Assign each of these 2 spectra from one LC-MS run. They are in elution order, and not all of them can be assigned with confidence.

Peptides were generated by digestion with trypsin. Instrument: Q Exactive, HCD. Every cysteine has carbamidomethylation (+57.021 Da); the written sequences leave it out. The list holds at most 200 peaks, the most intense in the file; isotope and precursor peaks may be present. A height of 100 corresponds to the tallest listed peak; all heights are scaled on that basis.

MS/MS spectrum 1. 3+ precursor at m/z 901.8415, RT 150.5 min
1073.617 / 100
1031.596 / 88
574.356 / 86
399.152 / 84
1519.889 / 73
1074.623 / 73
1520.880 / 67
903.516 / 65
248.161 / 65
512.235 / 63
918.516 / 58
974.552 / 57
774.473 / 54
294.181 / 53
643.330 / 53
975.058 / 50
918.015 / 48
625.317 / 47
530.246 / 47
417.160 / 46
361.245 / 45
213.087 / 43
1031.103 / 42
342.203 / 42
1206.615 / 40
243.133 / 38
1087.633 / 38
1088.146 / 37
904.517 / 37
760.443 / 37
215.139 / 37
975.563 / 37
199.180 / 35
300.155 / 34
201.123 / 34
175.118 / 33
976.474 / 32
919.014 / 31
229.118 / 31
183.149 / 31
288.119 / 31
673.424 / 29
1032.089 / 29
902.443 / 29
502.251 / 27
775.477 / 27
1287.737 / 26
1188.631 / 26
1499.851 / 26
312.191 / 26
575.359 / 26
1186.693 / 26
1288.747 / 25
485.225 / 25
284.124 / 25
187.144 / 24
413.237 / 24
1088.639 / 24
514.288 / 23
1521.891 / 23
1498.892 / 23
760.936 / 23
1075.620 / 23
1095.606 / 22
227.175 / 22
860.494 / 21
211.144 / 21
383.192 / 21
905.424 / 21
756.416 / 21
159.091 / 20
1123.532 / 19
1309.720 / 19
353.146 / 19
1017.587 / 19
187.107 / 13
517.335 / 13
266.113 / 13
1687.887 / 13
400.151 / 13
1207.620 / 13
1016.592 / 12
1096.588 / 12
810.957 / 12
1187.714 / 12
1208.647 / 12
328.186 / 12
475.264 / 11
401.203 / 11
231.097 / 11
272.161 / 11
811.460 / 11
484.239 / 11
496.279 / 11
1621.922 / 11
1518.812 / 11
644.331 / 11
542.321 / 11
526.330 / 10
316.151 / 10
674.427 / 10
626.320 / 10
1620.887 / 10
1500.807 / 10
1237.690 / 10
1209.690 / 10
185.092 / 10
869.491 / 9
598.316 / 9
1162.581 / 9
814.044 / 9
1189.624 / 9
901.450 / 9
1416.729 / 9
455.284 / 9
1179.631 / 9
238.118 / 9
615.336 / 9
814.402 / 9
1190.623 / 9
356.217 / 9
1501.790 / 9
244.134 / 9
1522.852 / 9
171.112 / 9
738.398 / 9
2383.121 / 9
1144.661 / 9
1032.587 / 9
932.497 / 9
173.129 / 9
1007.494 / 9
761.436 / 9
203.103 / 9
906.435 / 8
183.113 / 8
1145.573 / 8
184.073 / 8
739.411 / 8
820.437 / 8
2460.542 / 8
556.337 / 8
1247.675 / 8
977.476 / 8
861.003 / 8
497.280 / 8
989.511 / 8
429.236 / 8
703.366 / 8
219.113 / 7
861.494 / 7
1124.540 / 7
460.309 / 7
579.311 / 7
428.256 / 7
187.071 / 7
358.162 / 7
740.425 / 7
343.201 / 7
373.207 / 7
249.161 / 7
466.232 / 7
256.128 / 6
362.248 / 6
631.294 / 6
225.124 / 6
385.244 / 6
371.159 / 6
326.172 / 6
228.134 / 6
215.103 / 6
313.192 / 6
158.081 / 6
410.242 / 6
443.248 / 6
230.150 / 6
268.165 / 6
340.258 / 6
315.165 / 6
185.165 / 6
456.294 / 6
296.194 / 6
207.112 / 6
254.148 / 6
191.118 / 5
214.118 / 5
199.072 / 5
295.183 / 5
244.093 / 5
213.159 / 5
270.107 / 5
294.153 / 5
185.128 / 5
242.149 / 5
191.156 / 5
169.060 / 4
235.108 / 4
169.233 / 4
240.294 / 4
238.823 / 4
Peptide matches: unknown

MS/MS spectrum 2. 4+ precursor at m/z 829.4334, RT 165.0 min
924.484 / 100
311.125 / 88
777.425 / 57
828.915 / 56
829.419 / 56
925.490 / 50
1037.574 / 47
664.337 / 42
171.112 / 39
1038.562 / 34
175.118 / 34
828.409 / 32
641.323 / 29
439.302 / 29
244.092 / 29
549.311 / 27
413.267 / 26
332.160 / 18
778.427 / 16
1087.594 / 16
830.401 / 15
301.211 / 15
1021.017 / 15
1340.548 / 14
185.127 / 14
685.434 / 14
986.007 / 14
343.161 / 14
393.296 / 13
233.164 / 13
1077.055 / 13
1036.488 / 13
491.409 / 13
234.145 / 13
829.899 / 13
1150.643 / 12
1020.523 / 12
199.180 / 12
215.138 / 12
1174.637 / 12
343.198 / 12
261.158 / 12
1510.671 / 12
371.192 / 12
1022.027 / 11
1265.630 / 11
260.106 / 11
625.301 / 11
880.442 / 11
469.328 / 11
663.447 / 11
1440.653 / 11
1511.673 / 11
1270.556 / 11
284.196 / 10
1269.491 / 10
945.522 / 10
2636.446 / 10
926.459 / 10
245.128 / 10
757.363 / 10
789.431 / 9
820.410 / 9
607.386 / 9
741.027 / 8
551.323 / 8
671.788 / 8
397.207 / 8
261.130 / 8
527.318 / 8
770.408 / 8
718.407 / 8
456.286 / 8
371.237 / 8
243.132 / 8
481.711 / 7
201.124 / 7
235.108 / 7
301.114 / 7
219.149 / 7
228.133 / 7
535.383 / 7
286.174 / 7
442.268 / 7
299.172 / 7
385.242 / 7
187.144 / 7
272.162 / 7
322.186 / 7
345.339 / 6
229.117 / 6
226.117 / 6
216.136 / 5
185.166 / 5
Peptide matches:
* VALTGLAVAEYFRDEEGQDVLLFIDNIFR at M+1 [very likely]
Calculated monoisotopic mass: 3312.7030 Da
Ions assigned:
  175.118 y1
  322.186 y2
  549.311 y4
  664.337 y5
  777.425 y6
  924.484 y7
  1037.574 y8
  171.112 b2
  284.196 b3
  385.242 b4
  442.268 b5
  286.174 int(ALT)
  301.114 int(GQD)
  343.161 int(QDV)
  343.198 int(ALTG)
  371.192 int(AVAE)
  778.427 y6 13C
  925.490 y7 13C